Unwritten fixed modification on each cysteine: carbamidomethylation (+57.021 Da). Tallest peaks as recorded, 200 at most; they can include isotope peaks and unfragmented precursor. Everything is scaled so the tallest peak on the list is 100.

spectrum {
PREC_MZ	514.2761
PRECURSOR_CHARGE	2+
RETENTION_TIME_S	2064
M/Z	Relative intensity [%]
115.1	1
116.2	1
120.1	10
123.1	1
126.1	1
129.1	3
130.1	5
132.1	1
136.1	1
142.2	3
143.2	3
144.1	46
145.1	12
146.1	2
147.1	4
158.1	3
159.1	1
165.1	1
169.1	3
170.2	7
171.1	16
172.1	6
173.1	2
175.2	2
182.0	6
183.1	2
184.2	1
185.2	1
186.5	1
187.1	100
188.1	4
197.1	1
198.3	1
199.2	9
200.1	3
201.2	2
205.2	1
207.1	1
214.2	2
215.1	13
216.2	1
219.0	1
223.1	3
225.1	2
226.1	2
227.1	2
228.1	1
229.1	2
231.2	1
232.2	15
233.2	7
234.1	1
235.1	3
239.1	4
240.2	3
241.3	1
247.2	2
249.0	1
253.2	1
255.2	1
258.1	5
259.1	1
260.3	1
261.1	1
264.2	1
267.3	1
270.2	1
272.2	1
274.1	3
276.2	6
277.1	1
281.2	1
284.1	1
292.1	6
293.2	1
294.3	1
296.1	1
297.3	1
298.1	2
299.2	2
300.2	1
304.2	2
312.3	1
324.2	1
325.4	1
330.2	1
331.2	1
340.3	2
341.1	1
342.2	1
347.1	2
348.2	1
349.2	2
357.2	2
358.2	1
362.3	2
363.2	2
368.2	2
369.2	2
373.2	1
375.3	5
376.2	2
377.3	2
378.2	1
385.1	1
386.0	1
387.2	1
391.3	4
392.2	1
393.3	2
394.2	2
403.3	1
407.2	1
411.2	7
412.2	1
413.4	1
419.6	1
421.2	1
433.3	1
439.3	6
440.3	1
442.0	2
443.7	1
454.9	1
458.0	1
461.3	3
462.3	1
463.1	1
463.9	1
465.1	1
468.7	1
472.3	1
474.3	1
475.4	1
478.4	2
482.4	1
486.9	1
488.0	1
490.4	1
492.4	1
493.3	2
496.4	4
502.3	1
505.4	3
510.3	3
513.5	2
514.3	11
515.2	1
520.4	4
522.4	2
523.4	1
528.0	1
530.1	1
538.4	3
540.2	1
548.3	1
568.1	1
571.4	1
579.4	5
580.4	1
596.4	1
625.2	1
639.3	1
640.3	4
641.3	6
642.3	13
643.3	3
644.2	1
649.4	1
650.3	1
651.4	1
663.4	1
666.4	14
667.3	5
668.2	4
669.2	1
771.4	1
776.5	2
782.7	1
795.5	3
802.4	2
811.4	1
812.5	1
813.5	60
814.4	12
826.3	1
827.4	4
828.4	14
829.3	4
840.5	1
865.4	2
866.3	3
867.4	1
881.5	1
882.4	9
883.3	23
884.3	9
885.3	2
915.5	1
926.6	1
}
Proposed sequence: TIFSGFVEK (99%)
Modified residues: none | Calculated mass: 1026.5386 Da | Backbone bonds with an ion: 7 of 8 | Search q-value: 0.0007 | From protein: ATP synthase epsilon chain (atpC, P57125) | Residues: 13-21
Ion assignments: 120.1 -> imm. F, 130.1 -> y1-NH3, 147.1 -> y1, 187.1 -> a2, 215.1 -> b2, 258.1 -> y2-H2O, 276.2 -> y2, 375.3 -> y3, 522.4 -> y4, 579.4 -> y5, 580.4 -> y5 iso1, 666.4 -> y6, 667.3 -> y6 iso1, 795.5 -> y7-H2O, 813.5 -> y7, 814.4 -> y7 iso1

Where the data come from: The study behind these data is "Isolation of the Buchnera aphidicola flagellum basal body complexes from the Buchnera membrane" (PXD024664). Taxonomy: Buchnera aphidicola str. APS (Acyrthosiphon pisum). Experimental condition: strain: APS (symbiont of Acyrthosiphon pisum); material: Buchnera cells isolated from pea aphids; host: Acyrthosiphon pisum line LSR1, 4th instar. Protein cleavage by trypsin. What were the spectra measured on? Orbitrap Fusion. Expect fragment mass errors of up to 0.5 m/z.